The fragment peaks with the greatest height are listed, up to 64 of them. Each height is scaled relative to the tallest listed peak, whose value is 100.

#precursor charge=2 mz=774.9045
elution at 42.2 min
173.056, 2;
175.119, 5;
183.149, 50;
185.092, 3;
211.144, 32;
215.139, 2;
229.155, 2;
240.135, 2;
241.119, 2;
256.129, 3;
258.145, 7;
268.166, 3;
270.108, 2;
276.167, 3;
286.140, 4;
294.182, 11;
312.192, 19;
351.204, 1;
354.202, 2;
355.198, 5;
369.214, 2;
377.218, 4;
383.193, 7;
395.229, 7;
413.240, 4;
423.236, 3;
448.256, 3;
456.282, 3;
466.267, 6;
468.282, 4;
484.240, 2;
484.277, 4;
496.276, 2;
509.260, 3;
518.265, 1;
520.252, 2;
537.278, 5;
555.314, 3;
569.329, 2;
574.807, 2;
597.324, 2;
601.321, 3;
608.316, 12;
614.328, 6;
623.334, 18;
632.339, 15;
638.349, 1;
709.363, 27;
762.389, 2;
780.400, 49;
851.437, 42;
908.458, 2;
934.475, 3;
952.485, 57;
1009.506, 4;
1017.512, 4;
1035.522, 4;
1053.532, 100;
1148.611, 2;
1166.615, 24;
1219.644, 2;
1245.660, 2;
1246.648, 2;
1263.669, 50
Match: N[Deamidated]GIPLTTAATANFTR [firm, 98%]
PTMs: deamidation on N1
Precursor error: +0.0 ppm
Bond coverage: 13 of 14
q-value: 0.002
Protein match: Proteasome subunit beta (BVRB_5g125170, A0A0J8B8N3)
Measured neutral mass: 1547.794 Da
Stretches of unproven order: N1-G2
What each peak is:
175.119,y1
276.167,y2
423.236,y3
537.278,y4
608.316,y5
709.363,y6
780.400,y7
851.437,y8
952.485,y9
1053.532,y10
1166.615,y11
1263.669,y12
632.339,y12++
173.056,b2
286.140,b3
383.193,b4
496.276,b5
597.324,b6
520.252,y4-NH3
762.389,y7-H2O
934.475,y9-H2O
1035.522,y10-H2O
518.265,y10-H2O++
1148.611,y11-H2O
574.807,y11-H2O++
1245.660,y12-H2O
1246.648,y12-NH3
623.334,y12-H2O++
258.145,a3
355.198,a4
468.282,a5
569.329,a6
183.149,IP-CO internal
211.144,IP internal
215.139,LT internal
268.166,GIP internal
294.182,PLT-H2O internal
312.192,PLT internal
413.240,PLTT internal
484.277,PLTTA internal
555.314,PLTTAA internal

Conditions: Proteins were subjected to digestion with trypsin. Recorded with HCD fragmentation (instrument: Orbitrap Fusion).